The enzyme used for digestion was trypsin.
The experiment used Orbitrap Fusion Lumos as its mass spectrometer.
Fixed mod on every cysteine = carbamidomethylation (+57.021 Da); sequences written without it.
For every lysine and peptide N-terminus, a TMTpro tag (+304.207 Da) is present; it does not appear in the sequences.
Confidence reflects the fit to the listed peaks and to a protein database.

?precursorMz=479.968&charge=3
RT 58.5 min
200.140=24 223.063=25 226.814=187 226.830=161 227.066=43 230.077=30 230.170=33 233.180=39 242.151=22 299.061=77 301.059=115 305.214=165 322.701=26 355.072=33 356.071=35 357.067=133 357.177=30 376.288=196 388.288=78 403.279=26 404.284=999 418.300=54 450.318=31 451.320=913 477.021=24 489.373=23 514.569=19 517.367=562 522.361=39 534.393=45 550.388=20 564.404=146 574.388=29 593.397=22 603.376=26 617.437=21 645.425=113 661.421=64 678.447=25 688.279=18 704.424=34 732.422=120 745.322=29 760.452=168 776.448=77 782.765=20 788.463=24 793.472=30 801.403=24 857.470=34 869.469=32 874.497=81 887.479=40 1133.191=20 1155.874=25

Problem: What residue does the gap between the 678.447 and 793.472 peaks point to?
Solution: Here the gap is 115.025, a match for aspartate (D) with its residue mass of 115.027.

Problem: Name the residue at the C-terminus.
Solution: Lysine [K].

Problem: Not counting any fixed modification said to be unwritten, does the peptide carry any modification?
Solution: No, none to report.

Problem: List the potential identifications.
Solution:
1. VIQDNLK: 99%

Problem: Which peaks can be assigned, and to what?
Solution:
- 451.32: y(1) +K
- 564.40: y(2) +L
- 678.45: y(3) +N
- 793.47: y(4) +D
- 404.28: b(1) +V
- 517.37: b(2) +I
- 645.43: b(3) +Q
- 760.45: b(4) +D
- 874.50: b(5) +N
- 661.42: y(3)-NH3
- 776.45: y(4)-NH3
- 857.47: b(5)-NH3
- 376.29: a(1)
- 489.37: a(2)
- 617.44: a(3)
- 230.08: internal DN
- 242.15: internal IQ
- 357.18: internal IQD
- 305.21: intact tag

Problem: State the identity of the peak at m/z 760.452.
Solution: m/z 760.452 is labelled b(4), which refers to the first 4 residues (VIQD), charge 1+.